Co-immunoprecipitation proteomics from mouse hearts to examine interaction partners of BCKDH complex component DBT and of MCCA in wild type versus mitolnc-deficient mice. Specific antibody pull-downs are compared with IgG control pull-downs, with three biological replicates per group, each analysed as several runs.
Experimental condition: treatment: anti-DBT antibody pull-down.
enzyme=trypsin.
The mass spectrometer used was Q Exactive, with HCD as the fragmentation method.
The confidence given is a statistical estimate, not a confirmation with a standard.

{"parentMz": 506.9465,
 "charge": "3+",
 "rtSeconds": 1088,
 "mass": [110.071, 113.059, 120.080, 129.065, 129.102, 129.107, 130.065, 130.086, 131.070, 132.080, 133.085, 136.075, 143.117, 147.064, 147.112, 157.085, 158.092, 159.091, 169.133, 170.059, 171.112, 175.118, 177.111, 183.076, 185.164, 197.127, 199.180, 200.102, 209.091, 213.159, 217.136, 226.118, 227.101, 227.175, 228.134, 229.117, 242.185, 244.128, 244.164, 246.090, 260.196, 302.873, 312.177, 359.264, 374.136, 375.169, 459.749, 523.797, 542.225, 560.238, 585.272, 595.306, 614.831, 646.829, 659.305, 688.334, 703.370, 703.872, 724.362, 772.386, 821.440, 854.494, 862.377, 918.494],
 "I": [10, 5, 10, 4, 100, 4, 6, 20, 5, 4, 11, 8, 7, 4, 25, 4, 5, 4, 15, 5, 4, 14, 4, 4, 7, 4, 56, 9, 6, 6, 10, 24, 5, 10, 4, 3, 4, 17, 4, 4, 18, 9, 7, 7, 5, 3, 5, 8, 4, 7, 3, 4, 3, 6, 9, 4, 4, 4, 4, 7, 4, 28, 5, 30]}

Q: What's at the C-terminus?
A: Lysine (K).

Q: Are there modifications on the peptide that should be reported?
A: Yes, oxidation on M8.

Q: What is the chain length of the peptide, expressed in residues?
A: Its length is 13 residues.

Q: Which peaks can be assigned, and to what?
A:
147.11  y1
260.20  y2
359.26  y3
821.44  y7
918.49  y8
459.75  y8²⁺
523.80  y9²⁺
646.83  y11²⁺
703.37  y12²⁺
227.18  b2
129.10  y1-H2O
130.09  y1-NH3
242.19  y2-H2O
854.49  y8-CH4SO
614.83  y11-CH4SO²⁺
199.18  a2
374.14  int PEM[Oxidation]
375.17  int MDK
560.24  int PEM[Oxidation]SV
659.31  int PEM[Oxidation]SVV
703.87  y12²⁺+i

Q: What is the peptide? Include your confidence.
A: {"ILMDKPEM[Oxidation]SVVLK": "99%"}

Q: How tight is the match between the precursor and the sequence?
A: Expected m/z 506.9472; deviation -1.3 ppm.